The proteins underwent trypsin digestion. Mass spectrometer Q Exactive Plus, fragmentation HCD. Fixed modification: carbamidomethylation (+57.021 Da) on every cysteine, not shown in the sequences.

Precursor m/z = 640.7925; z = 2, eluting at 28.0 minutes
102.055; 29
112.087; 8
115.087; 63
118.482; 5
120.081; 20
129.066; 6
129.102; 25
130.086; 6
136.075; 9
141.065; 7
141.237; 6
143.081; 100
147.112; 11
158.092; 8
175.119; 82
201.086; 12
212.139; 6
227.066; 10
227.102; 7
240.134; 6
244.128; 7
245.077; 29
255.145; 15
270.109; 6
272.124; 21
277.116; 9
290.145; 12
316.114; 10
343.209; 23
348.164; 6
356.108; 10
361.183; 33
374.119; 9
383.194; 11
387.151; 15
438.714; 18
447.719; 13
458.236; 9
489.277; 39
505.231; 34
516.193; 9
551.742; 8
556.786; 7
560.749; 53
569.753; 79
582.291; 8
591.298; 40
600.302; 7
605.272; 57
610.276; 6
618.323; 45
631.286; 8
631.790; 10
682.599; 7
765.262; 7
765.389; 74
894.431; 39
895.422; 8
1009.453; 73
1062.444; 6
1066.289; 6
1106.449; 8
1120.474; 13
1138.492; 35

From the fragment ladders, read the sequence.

The precursor sits at m/z 640.7925 with charge 2+, so the neutral mass is 1279.570 Da.

From a start of water plus a proton (19.018), the y ions read from the C-terminal end:
y1 175.119: +156.101 = R
y2 290.145: +115.026 = D
y3 361.183: +71.038 = A
y4 489.277: +128.094 = K
y5 618.323: +129.046 = E
y6 765.389: +147.066 = F
y7 894.431: +129.042 = E
y8 1009.453: +115.022 = D
y9 1138.492: +129.039 = E
Last y ion to MH+: 142.09 = a mass that would fit A + A

b series from the N-terminal end, starting value H+ (1.007):
b2 143.081: +142.074 = a mass that would fit A + A
b3 272.124: +129.043 = E
b4 387.151: +115.027 = D
b5 516.193: +129.042 = E

Together the steps give (142.074 Da)EDEFEKADR, with each open stretch written as its mass.

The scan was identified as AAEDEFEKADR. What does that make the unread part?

AA weighs 142.074, for the gap of 142.074.
Calculated mass 1279.568 Da; observed 1279.570 Da.

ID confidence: 99%
Assigned peaks: {"imm(E)": 102.055, "imm(R-NH3)": 112.087, "a2": 115.087, "imm(F)": 120.081, "b2": 143.081, "y1-NH3": 158.092, "y1": 175.119, "internal AE": 201.086, "internal ED-H2O": 227.066, "a3": 244.128, "internal ED": 245.077, "b3": 272.124, "internal EF": 277.116, "y2": 290.145, "internal AED": 316.114, "internal EDE-H2O": 356.108, "y3": 361.183, "internal EDE": 374.119, "y6 2+": 383.194, "b4": 387.151, "y7-H2O 2+": 438.714, "y7 2+": 447.719, "y4": 489.277, "y8 2+": 505.231, "b5": 516.193, "y9-H2O 2+": 560.749, "y9 2+": 569.753, "y10 2+": 605.272, "y5": 618.323, "precursor-H2O 2+": 631.790, "y6": 765.389, "y7": 894.431, "y8": 1009.453, "y9": 1138.492}